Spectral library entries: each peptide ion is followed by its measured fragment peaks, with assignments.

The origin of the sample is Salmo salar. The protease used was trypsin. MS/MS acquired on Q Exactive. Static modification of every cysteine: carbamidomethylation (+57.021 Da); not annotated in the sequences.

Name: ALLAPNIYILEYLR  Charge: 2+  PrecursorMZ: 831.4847
157.133	24	a(2)
175.119	15	y(1)
185.128	50	b(2)
210.026	14	?
212.103	29	internal PN
253.191	14	?
273.109	3	?
283.174	3	?
298.212	41	b(3)
325.187	14	internal PNI
339.203	5	?
369.250	3	b(4)
409.062	3	?
446.162	2	?
451.267	6	y(3)
488.250	4	internal PNIY
500.282	6	?
580.306	3	y(4)
613.309	3	?
629.322	4	?
693.393	19	y(5)
699.561	3	?
721.925	4	?
770.920	3	?
777.399	3	?
794.463	3	?
806.476	20	y(6)
812.422	4	?
859.367	4	?
872.474	3	?
934.466	4	?
969.544	36	y(7)
972.469	6	?
1030.540	3	?
1082.628	12	y(8)
1083.627	12	y(8) isotope
1145.562	5	?
1196.669	12	y(9)
1276.699	4	y(10)-17
1282.627	6	?
1293.721	100	y(10)
1364.759	15	y(11)
1365.750	18	?
1430.036	3	?
1477.829	5	y(12)
1555.741	3	?
Confidence in the match: 0.99

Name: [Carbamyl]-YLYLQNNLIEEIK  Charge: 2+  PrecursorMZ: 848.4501
179.081	34	a(1)
184.073	78	?
207.076	77	b(1)
210.026	46	?
249.160	38	internal LY-28
277.156	54	internal LY
296.195	8	?
320.160	100	b(2)
341.183	8	?
342.179	9	internal NNL
363.777	8	?
408.187	7	?
423.154	12	?
436.257	8	?
453.209	9	?
483.223	25	b(3)
518.283	16	y(4)
544.290	9	?
565.338	14	?
631.370	10	y(5)
712.394	13	?
858.495	10	y(7)
895.523	10	?
896.480	10	?
972.540	15	y(8)
1083.582	12	y(9)-17
1339.652	9	?
1376.729	9	y(11)
Confidence in the match: 0.90